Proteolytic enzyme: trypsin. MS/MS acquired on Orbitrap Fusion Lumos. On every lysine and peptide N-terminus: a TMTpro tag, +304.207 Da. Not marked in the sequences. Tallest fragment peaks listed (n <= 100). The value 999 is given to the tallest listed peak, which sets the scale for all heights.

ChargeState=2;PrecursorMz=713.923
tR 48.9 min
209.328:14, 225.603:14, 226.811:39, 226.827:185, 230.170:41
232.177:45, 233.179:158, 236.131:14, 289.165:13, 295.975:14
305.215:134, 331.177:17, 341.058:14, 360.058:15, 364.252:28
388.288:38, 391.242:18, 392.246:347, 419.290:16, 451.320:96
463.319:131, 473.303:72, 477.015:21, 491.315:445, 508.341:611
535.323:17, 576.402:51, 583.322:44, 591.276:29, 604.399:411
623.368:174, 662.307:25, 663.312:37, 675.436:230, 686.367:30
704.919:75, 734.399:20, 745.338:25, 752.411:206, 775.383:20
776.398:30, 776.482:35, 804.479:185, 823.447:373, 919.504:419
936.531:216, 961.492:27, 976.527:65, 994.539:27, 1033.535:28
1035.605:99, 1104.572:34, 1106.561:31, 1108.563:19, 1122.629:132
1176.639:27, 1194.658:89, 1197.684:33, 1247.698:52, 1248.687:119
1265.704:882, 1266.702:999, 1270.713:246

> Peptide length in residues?
Residue count: 8.

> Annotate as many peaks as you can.
451.320 y1; 508.341 y2; 623.368 y3; 752.411 y4; 823.447 y5; 936.531 y6; 1035.605 y7; 392.246 b1; 491.315 b2; 604.399 b3; 675.436 b4; 804.479 b5; 919.504 b6; 976.527 b7; 734.399 y4-H2O; 473.303 b2-H2O; 364.252 a1; 463.319 a2; 576.402 a3; 776.482 a5; 704.919 precursor-H2O^2; 305.215 tag ion

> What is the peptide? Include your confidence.
* SVIAEDGK, very high, 99%

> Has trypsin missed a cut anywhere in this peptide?
None.

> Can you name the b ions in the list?
b1, b2, b3, b4, b5, b6 and b7.

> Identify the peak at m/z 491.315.
m/z 491.315: b2, the first 2 residues (SV), charge 1+.